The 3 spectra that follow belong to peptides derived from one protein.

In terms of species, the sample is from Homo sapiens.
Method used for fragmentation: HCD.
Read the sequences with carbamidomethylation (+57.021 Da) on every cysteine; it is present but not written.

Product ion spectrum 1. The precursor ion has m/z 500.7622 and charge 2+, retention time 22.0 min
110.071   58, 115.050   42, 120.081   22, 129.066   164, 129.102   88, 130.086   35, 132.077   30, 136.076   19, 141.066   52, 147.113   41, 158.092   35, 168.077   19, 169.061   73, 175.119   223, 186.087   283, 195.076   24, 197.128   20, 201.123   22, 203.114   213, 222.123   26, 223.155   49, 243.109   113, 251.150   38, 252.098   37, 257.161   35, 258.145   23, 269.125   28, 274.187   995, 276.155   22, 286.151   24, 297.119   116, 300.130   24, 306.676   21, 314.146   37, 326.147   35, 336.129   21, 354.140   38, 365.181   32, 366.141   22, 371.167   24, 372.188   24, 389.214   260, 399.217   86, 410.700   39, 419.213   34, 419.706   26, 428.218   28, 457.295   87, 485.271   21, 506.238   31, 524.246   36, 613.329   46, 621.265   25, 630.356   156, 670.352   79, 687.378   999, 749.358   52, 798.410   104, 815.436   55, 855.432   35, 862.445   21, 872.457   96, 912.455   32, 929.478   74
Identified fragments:
115.050: GG internal
129.066: b2
158.092: a3
168.077: b3-H2O
175.119: y1
186.087: b3
243.109: GGQ internal
257.161: y2-NH3
274.187: y2
286.151: a4
297.119: b4-NH3
300.130: GGQG internal
306.676: y5-H2O 2+
314.146: b4
354.140: b5-NH3
371.167: b5
372.188: y3-NH3
389.214: y3
399.217: y7-H2O 2+
428.218: y8-NH3 2+
485.271: y4-NH3
613.329: y5-NH3
630.356: y5
670.352: y6-NH3
687.378: y6
798.410: y7-NH3
815.436: y7
855.432: y8-NH3
872.457: y8
912.455: y9-NH3
929.478: y9
Match: AGGQGQLDVR [0.99]

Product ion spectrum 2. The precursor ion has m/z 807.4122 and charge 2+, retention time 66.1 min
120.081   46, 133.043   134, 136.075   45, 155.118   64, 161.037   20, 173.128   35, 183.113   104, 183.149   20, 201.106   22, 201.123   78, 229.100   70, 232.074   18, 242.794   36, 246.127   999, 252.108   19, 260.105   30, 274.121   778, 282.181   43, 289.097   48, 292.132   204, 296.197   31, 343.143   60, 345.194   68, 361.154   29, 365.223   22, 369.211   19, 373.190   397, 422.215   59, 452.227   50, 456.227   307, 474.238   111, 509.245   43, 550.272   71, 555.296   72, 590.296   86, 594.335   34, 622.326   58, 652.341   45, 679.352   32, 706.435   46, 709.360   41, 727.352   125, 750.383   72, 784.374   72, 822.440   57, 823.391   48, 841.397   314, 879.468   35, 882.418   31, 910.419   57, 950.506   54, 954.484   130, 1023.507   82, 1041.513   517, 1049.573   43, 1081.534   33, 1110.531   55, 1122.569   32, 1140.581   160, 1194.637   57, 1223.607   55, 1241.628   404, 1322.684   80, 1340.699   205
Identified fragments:
133.043: a1
173.128: VT-CO internal
183.113: VT-H2O internal
201.123: VT internal
232.074: AC internal
246.127: a2
252.108: GGH internal
274.121: b2
289.097: GAC internal
292.132: y2
345.194: a3
373.190: b3
456.227: b4-H2O
474.238: b4
555.296: b5-H2O
590.296: y6
727.352: y7
784.374: y8
841.397: y9
954.484: y10
1023.507: y11-H2O
1041.513: y11
1081.534: b11
1122.569: y12-H2O
1140.581: y12
1194.637: b12
1223.607: y13-H2O
1241.628: y13
1322.684: b14
1340.699: y14
Match: CLVTVSIGGHGLGACL [0.99]

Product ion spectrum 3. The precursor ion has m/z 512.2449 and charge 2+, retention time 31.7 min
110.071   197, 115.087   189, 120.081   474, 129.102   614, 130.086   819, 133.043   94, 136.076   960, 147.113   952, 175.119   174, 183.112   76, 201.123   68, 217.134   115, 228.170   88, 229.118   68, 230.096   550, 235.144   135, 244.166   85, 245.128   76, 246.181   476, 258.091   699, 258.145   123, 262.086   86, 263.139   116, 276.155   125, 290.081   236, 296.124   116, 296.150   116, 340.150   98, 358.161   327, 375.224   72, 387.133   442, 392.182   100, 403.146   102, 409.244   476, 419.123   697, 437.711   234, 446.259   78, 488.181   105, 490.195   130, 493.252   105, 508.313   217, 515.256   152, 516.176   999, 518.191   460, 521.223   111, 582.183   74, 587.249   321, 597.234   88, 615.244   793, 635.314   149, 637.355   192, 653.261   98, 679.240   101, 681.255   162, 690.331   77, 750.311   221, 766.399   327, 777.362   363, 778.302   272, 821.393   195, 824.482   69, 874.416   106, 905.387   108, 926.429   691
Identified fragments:
129.102: y1-H2O
130.086: y1-NH3
133.043: immonium C(cam)
136.076: immonium Y
147.113: y1
201.123: EV-CO internal
228.170: y2-H2O
229.118: EV internal
230.096: a2
235.144: VY-CO internal
246.181: y2
258.091: b2
262.086: CE-CO internal
263.139: VY internal
290.081: CE internal
340.150: EEV-H2O internal
358.161: EEV internal
387.133: b3
392.182: EVY internal
409.244: y3
419.123: CEE internal
488.181: a4
508.313: y4
516.176: b4
518.191: CEEV internal
521.223: EEVY internal
587.249: a5
597.234: b5-H2O
615.244: b5
637.355: y5
750.311: a6
766.399: y6
778.302: b6
926.429: y7
Match: PCEEVYVK [0.99]

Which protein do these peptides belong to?
Filamin-C (FLNC, Q14315).